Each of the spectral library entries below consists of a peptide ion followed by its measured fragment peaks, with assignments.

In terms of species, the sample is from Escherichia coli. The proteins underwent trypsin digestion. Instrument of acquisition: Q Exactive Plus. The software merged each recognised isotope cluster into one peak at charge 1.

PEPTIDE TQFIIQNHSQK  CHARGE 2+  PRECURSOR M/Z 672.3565
(109.008,4), (110.966,6), (112.051,14), (115.526,4), (119.082,35), (135.848,4), (152.057,26), (156.080,4), (158.476,13), (170.894,7)
(175.118,7), (178.053,19), (195.077,8), (230.113,100) = b2, (233.165,6), (279.042,4), (334.025,5), (377.182,37) = b3, (496.900,5), (557.801,26) = y9 2+
(613.308,9) = y5, (633.929,6), (664.346,5), (741.370,9) = y6, (854.448,39) = y7, (967.526,30) = y8, (1087.965,5), (1114.595,75) = y9
Chance of being right: 99%